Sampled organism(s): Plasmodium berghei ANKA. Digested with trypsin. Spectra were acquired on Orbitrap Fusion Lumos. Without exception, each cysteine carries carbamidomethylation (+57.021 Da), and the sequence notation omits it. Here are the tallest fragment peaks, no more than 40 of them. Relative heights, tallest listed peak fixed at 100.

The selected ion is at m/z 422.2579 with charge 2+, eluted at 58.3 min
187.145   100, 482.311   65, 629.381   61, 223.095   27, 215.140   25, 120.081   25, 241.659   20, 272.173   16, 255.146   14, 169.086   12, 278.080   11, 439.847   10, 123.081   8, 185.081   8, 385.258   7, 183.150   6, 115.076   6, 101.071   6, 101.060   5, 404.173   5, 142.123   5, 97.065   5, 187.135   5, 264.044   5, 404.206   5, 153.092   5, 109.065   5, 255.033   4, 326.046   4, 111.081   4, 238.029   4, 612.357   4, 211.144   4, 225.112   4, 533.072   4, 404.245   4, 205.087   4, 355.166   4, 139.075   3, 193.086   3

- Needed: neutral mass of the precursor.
  842.501 Da. Working: subtract the proton mass 1.00728 from the m/z, then multiply by 2.

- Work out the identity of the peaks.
  272.173 -> y2+, 385.258 -> y3+, 482.311 -> y4+, 241.659 -> y4++, 629.381 -> y5+, 215.140 -> b2+, 255.146 -> y2-NH3+, 612.357 -> y5-NH3+, 187.145 -> a2+, 183.150 -> internal-PL-CO, 211.144 -> internal-PL, 120.081 -> immonium F

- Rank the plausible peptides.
  TIFPLPR (95%)

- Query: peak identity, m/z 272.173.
  The m/z 272.173 peak is y2+, meaning the last 2 residues (PR), charge 1+.

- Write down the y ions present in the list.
  y2, y3, y4 and y5.

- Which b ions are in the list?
  b2.